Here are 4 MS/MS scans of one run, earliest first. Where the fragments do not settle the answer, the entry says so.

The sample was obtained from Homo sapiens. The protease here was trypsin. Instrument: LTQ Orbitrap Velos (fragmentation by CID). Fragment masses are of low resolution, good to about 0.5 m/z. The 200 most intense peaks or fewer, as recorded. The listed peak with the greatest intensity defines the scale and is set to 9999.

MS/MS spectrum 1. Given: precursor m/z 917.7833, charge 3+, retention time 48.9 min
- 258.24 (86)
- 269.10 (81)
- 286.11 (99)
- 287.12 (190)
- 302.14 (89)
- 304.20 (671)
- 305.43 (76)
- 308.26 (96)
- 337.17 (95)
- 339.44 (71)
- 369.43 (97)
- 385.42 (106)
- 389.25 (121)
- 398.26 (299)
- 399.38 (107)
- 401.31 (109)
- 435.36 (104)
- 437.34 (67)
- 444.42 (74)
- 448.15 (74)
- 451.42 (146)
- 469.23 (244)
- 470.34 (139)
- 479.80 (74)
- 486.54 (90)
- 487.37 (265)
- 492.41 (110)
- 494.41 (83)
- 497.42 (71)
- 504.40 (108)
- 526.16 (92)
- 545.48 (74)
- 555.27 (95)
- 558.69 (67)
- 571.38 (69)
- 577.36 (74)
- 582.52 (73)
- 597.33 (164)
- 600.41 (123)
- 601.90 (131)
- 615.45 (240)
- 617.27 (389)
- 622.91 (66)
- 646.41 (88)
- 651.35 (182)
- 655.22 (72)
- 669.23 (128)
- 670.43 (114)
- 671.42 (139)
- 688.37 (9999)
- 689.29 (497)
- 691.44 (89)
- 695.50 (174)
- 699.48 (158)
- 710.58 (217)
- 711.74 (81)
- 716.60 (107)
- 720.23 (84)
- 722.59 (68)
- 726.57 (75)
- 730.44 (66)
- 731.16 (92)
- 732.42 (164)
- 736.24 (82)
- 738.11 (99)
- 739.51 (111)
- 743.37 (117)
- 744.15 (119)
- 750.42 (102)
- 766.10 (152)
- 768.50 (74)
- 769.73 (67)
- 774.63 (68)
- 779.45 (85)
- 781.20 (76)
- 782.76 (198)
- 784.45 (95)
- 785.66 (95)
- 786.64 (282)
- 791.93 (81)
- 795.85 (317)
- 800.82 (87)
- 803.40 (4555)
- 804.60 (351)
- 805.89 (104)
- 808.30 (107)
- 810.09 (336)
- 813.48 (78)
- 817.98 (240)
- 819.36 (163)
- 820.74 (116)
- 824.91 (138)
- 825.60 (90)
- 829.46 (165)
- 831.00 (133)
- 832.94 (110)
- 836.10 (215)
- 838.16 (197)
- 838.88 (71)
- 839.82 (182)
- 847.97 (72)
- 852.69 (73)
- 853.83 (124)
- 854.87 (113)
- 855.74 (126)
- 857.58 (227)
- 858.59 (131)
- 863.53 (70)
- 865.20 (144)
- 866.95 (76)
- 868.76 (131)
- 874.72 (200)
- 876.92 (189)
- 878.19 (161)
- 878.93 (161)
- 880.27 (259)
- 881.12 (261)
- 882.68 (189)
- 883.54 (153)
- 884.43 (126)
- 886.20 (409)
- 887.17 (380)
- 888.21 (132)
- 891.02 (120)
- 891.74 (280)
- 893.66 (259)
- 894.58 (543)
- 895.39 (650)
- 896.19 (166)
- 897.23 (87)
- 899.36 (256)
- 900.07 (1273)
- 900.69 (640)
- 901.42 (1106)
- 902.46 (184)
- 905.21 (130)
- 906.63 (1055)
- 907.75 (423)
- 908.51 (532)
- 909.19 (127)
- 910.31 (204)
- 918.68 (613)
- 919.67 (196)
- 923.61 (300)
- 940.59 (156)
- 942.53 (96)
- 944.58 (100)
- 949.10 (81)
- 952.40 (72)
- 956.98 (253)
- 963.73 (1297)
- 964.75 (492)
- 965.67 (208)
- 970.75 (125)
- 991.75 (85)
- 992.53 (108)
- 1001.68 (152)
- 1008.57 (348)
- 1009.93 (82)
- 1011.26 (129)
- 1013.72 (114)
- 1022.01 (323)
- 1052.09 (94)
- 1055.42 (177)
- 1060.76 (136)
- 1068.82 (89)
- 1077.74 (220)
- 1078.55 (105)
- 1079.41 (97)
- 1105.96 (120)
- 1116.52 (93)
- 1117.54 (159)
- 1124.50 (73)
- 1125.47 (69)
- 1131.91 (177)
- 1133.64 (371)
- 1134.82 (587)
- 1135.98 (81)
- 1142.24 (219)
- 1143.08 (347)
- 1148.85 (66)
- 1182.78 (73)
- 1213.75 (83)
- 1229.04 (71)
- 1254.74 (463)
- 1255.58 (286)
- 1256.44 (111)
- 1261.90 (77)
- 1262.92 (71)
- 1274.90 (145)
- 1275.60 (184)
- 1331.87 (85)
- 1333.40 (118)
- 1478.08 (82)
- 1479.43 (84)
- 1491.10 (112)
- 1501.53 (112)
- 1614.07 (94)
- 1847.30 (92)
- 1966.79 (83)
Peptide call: TREDN(+0.98)DLDSQVSQEGLGPVLQPQPK (confidence 75%)
Explained peaks: y4 (469.23), y6 +LQ (710.58), y8 +PV (906.63), y9 +G (963.73), y11 +GL (1133.64), b5 (617.27), b14^2+ (810.09), b17^2+ +GLG (923.61), b21^2+ (1142.24), b23^2+ +PQ (1254.74), y6 13C (711.74), y8 13C (907.75), y9 13C (964.75)

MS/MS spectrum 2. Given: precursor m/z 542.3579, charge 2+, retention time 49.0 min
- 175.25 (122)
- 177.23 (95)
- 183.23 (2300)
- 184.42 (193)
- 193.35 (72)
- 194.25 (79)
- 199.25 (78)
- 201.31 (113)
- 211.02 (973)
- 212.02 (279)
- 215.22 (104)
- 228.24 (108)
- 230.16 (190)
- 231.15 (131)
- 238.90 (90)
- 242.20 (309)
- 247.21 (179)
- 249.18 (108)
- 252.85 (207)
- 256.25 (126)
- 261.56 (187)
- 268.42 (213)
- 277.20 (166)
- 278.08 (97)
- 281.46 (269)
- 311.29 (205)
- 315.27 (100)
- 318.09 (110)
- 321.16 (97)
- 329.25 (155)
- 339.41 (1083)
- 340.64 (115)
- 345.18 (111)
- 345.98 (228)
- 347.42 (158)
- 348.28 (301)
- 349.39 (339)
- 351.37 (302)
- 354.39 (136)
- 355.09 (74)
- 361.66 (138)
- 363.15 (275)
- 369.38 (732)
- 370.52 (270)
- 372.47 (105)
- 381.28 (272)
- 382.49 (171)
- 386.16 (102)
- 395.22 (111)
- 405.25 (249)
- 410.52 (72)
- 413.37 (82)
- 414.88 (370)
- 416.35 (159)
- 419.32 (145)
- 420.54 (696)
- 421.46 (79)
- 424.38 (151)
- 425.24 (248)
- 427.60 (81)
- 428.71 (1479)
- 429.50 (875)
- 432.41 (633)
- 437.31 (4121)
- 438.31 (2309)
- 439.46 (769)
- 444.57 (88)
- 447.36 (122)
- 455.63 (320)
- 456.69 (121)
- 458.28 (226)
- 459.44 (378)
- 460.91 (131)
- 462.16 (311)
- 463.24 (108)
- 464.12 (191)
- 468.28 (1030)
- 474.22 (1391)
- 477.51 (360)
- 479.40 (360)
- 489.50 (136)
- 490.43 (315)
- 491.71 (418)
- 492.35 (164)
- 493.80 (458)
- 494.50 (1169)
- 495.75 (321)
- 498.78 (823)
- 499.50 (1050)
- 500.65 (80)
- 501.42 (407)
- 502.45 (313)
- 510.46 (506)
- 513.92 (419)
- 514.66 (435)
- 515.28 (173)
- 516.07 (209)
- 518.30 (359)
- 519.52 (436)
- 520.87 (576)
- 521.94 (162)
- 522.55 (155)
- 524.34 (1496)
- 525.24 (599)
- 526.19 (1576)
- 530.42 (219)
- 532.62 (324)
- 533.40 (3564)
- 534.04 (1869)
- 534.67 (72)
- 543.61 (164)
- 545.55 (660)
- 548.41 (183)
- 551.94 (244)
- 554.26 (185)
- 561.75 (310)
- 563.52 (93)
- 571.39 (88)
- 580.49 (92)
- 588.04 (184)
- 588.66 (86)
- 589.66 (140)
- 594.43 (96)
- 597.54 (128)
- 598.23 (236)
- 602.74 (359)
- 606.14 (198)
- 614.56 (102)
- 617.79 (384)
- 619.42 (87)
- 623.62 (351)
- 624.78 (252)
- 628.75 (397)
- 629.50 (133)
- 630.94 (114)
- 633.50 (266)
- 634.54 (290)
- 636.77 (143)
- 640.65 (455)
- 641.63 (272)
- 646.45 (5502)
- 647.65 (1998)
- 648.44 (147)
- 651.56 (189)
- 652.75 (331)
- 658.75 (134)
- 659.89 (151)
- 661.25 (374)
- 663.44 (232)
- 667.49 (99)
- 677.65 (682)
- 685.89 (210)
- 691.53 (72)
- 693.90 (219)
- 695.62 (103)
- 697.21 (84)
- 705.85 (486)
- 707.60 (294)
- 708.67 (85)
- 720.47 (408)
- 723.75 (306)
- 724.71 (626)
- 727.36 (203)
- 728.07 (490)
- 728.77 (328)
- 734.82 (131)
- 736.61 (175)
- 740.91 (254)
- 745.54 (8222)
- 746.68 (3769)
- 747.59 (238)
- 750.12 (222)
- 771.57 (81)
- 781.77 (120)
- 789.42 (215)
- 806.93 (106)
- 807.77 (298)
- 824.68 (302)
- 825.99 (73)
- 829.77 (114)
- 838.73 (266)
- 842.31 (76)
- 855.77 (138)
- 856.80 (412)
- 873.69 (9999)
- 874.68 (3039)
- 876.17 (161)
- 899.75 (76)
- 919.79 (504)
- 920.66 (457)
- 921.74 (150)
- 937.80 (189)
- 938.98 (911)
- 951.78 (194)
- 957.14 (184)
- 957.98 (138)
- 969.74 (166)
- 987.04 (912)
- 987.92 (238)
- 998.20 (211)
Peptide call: PIKVTLATLK (confidence 99%)
Formula: C51H94N12O13; Calculated monoisotopic mass: 1082.7063 Da; Precursor error: -4.7 ppm; Cleavages seen: 5 of 9; Order not shown by the fragments: P1-I2, T5-L6, A7-T8, L9-K10
Explained peaks: y4 (432.41), y6 +TL (646.45), y7 +V (745.54), y8 +K (873.69), y8^2+ (437.31), b2 +PI (211.02), b3 +K (339.41), b8 (824.68), b6-18 (634.54), a2 (183.23), a3 (311.29), prec-18^2+ (533.40), y6 13C (647.65), y7 13C (746.68), y8 13C (874.68)

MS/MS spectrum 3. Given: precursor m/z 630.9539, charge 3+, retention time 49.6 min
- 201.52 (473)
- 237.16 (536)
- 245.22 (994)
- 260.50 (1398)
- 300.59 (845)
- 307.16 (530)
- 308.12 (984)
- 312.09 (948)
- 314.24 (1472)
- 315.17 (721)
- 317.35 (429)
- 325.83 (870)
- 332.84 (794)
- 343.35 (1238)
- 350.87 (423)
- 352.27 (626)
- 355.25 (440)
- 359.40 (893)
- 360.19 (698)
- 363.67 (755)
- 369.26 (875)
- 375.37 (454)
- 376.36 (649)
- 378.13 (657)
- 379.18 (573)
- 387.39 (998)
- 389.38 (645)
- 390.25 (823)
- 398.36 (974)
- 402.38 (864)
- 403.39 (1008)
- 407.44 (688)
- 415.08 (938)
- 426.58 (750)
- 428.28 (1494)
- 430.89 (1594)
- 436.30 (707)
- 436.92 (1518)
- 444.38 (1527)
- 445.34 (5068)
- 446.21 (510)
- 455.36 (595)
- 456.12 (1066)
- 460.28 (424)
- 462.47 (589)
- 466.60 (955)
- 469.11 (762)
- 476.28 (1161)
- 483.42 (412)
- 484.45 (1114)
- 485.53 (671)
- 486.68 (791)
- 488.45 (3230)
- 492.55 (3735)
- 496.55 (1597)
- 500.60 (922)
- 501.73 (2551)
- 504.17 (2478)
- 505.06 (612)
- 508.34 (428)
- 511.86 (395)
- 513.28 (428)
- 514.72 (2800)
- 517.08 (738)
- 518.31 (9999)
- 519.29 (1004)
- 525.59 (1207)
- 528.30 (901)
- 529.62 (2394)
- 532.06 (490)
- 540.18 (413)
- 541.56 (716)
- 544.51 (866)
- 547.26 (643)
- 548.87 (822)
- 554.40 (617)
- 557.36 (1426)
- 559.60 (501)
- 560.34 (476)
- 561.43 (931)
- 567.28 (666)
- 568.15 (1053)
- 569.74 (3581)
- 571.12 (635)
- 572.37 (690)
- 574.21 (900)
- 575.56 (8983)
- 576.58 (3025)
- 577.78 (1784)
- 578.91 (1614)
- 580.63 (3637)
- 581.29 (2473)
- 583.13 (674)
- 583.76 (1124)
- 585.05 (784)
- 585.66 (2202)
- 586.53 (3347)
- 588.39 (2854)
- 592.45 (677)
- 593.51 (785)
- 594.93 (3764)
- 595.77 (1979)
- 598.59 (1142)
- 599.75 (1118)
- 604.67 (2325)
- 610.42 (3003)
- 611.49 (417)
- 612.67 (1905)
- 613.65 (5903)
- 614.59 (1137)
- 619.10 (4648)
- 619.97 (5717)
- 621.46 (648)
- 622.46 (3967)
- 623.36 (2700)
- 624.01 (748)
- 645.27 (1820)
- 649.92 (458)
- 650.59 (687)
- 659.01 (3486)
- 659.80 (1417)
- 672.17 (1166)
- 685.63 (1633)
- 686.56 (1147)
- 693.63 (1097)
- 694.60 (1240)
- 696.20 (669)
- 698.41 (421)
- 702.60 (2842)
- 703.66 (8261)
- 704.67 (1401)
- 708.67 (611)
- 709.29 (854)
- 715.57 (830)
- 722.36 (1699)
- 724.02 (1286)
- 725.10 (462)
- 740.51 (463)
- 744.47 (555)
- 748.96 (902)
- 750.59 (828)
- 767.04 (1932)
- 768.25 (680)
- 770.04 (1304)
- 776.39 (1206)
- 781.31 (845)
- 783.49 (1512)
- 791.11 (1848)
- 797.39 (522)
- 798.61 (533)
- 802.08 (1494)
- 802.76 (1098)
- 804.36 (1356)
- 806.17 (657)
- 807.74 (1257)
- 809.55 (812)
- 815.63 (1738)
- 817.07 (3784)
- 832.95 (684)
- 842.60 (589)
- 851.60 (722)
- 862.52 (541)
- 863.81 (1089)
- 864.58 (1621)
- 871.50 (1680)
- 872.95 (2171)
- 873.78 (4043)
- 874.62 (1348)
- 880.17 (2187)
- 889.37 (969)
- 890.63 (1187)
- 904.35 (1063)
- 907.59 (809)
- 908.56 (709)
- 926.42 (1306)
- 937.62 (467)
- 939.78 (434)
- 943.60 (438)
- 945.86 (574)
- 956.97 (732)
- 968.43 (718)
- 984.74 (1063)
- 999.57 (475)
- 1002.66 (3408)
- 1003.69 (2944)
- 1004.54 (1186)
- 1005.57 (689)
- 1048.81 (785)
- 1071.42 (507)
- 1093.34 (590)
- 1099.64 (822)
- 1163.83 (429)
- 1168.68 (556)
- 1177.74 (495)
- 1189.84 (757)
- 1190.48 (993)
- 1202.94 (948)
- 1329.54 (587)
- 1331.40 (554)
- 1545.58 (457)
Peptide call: SDAHAFDEEWQSEVLK (confidence 65%)
Explained peaks: y2 +LK (260.50), y3 +V (359.40), y4 +E (488.45), y5 +S (575.56), y6 +Q (703.66), y13^2+ (809.55), b7 (744.47), b9 +EE (1002.66), b10^2+ +W (594.93), b11^2+ +Q (659.01), b12^2+ +S (702.60), b13^2+ +E (767.04), y6-18 (685.63), y5 13C (576.58), y6 13C (704.67)

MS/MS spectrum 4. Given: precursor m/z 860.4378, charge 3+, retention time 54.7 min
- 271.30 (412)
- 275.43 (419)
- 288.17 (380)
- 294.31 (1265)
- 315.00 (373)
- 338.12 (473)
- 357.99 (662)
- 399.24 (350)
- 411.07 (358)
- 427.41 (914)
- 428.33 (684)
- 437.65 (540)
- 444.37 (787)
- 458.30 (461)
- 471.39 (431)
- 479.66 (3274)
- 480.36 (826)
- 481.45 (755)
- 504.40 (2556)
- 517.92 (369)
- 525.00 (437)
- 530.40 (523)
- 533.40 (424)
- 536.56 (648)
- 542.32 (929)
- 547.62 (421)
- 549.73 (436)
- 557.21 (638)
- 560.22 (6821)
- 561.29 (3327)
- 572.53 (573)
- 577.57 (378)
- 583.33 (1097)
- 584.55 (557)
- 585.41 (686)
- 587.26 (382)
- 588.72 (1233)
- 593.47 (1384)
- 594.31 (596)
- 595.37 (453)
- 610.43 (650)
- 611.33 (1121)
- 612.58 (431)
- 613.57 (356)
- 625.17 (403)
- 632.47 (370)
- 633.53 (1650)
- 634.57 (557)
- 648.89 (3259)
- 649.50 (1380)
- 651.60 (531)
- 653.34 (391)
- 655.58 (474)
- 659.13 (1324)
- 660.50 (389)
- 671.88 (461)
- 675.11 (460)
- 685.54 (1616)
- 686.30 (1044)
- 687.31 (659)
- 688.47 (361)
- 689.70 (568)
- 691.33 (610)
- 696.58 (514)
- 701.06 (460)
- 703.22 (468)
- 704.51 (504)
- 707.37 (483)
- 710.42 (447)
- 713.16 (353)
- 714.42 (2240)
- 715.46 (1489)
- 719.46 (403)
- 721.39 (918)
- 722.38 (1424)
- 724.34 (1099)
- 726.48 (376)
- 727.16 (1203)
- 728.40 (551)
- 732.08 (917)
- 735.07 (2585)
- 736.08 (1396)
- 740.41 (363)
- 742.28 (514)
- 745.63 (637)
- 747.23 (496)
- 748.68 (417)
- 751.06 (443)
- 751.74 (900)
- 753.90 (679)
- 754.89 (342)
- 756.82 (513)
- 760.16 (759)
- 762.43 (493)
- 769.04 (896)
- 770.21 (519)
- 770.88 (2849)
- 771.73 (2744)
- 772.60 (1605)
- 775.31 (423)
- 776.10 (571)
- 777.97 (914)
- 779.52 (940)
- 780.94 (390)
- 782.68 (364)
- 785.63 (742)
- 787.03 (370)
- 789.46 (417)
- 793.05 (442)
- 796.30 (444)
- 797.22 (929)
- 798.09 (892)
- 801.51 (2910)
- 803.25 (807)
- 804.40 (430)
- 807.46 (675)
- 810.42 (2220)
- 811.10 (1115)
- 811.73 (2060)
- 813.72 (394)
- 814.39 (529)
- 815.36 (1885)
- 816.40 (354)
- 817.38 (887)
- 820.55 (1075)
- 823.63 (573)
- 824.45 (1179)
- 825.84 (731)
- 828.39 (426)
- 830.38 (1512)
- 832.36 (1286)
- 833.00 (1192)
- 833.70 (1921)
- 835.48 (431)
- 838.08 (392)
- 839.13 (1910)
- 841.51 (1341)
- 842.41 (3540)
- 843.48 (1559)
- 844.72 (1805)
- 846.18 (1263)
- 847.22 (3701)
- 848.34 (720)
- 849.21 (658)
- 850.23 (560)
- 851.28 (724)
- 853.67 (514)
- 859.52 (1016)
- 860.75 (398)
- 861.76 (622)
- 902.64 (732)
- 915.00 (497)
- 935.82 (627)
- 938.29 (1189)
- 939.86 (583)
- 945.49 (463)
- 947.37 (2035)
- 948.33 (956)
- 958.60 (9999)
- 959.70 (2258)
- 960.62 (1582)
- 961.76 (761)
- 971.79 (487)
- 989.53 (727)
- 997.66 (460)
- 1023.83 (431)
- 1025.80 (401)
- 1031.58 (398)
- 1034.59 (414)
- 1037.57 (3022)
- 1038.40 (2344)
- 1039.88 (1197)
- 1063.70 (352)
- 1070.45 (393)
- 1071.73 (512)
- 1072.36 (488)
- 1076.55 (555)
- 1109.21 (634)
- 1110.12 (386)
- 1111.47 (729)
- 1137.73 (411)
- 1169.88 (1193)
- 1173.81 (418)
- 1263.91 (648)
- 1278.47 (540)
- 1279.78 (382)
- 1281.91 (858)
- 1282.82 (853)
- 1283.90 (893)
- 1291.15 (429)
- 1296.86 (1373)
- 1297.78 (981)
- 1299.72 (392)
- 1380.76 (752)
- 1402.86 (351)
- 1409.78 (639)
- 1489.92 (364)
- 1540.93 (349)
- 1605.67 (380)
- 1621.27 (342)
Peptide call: KAGSVELPAPSPM(+15.99)PQLPPDTLEMR with an M+2 precursor (confidence 85%)
Formula: C112H185N29O36S2; Calculated monoisotopic mass: 2576.2978 Da; Cleavages seen: 7 of 23; Order not shown by the fragments: K1-L7, P8-A9, P10-S11, P14-L16, P17-D19, T20-R24
Explained peaks: y5 (649.50), y8 +PPD (958.60), y8^2+ (479.66), y11 +PQL (1296.86), y11^2+ (648.89), y12^2+ +M(+15.99) (722.38), y13 +P (1540.93), y13^2+ (770.88), y17^2+ (947.37), b7 (685.54), b9^2+ +PA (427.41), b11 +PS (1037.57), b16^2+ (810.42), b16-18^2+ (801.51), y8 13C (959.70), b11 13C (1038.40), y11 13C (1297.78)